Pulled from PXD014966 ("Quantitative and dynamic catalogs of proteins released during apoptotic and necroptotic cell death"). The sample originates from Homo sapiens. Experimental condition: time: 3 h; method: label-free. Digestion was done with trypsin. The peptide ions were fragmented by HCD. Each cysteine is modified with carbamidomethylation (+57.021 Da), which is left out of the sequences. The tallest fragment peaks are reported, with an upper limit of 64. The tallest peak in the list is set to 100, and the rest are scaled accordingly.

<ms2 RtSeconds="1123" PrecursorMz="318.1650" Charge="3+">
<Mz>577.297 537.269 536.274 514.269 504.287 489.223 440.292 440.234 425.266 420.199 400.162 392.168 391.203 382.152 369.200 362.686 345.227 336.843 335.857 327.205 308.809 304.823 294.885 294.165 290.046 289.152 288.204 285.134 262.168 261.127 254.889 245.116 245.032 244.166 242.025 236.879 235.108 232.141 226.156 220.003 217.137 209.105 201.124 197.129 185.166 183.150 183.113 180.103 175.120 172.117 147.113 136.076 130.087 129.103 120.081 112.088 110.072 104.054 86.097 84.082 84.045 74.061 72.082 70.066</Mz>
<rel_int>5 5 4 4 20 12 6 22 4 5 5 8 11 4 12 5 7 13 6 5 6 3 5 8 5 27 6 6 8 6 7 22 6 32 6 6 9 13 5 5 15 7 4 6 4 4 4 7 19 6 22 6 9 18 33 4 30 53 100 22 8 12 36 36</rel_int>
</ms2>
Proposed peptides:
* LDFHAHGR, good
Modifications: none
Precursor error: +5.9 ppm
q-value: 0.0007
Taxon: Homo sapiens
Precursor neutral mass: 951.473 Da
Order taken from the database: none
Annotated peaks: {"175.120": "y1", "232.141": "y2", "369.200": "y3", "440.234": "y4", "577.297": "y5", "289.152": "y5++", "362.686": "y6++", "420.199": "y7++", "201.124": "a2", "400.162": "internal DFH", "86.097": "imm(L/I)", "110.072": "imm(H)", "112.088": "imm(R-NH3)", "120.081": "imm(F)"}